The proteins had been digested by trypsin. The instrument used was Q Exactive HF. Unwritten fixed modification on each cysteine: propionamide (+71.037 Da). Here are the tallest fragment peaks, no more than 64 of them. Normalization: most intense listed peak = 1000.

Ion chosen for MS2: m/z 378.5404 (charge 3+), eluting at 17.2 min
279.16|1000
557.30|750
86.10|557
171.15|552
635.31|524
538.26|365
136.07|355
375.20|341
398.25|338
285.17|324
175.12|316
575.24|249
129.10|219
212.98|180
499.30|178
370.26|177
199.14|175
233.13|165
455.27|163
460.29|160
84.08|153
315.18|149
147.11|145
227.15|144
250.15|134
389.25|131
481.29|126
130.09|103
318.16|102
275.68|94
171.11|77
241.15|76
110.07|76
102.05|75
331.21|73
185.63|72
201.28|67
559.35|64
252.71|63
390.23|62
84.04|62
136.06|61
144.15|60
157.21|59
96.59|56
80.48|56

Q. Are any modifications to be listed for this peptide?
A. No, none.

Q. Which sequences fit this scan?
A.
1. RQLTPYAER, probability 0.99

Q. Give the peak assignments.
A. immonium E-H2O 84.04 | immonium L/I 86.10 | immonium E 102.05 | immonium Y 136.07 | y1 175.12 | b4-H2O^2 241.15 | b4^2 250.15 | b2 285.17 | y5^2 318.16 | a3 370.26 | y3 375.20 | b3 398.25 | b4-H2O 481.29 | b4 499.30 | y4 538.26 | y5 635.31

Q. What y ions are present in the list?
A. y1, y3, y4 and y5.

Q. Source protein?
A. Apolipoprotein A-IV (APOA4, F1N3Q7), residues 230 to 238.

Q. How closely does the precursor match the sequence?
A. The error is +0.4 ppm, given a calculated m/z of 378.5402.